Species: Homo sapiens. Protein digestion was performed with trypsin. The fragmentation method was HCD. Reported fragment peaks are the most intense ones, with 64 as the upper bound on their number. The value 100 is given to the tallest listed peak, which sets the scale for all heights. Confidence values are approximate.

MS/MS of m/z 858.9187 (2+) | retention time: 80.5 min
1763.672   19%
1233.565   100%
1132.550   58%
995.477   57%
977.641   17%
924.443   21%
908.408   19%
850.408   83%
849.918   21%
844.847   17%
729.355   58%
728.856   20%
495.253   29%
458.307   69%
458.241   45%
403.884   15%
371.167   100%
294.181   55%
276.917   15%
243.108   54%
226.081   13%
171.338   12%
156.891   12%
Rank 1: NQQITHAN[Deamidated]NTVSNFK (likely); alternatively NQQITHANN[Deamidated]TVSNFK (unlikely)
Too few site-determining ions to place the modification firmly.
From protein: Heat shock protein 105 kDa (HSPH1, Q92598); Location: 54-68; Precursor neutral mass: 1715.823 Da
Interpreted peaks under the best match: 294.18 y2 | 495.25 y4 | 924.44 y8 | 995.48 y9 | 1132.55 y10 | 1233.57 y11 | 243.11 b2 | 371.17 b3 | 908.41 b8 | 728.86 y13-H2O++ | 729.36 y13-NH3++ | 226.08 b2-NH3 | 849.92 parent-H2O++ | 850.41 parent-NH3++